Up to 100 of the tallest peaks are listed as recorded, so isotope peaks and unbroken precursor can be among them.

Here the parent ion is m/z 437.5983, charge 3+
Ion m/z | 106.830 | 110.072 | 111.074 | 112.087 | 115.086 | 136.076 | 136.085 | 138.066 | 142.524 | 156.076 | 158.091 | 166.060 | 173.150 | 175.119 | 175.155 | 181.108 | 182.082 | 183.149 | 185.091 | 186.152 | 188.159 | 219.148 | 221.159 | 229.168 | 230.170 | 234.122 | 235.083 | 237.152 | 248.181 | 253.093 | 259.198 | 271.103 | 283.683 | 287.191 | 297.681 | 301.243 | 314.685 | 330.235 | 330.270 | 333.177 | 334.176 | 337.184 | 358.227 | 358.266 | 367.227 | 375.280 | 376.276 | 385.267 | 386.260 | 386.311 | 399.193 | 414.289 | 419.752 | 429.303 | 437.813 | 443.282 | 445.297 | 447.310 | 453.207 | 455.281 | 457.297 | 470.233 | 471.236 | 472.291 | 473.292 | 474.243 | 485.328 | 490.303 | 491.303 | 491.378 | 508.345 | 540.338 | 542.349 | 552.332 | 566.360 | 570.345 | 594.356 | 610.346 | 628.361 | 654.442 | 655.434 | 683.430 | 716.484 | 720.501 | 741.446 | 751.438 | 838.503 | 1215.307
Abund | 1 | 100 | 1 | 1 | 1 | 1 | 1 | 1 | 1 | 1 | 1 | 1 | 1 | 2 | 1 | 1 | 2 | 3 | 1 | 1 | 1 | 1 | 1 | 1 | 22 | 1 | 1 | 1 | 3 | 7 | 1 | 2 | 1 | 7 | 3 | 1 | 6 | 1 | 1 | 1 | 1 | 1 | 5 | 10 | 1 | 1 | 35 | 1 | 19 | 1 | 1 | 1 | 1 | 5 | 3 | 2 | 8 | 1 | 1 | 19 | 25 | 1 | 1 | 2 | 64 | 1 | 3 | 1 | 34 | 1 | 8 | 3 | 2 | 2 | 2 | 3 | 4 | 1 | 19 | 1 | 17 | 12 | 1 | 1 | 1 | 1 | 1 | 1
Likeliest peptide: (tmt)-GVSPIHDK(tmt)
ID confidence: high
Formula: C53[13C]8H101N13[15N]2O16; Calculated mass: 1309.7760 Da; Precursor error: -2.2 ppm; Matched intensity: 79%; Cleavages seen: 7 of 7; Protein: Tyrosine-protein kinase ABL2 (ABL2, P42684); Neutral mass: 1309.773 Da; Cleavage: one end was not made by the enzyme
Peak labels: 376.28 [y1]; 491.30 [y2]; 628.36 [y3]; 314.69 [y3++]; 741.45 [y4]; 838.50 [y5]; 419.75 [y5++]; 287.19 [b1]; 386.26 [b2]; 473.29 [b3]; 570.35 [b4]; 683.43 [b5]; 237.15 [y2-H2O++]; 610.35 [y3-H2O]; 455.28 [b3-H2O]; 552.33 [b4-H2O]; 259.20 [a1]; 358.27 [a2]; 445.30 [a3]; 542.35 [a4]; 655.43 [a5]; 185.09 [int. SP]; 253.09 [int. HD]; 110.07 [H immonium]; 230.17 [cleaved tag]; 111.07 [H immonium 13C]

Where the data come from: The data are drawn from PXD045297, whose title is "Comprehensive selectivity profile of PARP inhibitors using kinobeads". The sample analysed here came from Homo sapiens. Conditions of this sample: material: lysate mix of HEK293, K-562, HepG2 cells and placenta; method: kinobeads pull-down, TMT labelled. Digestion protease: trypsin.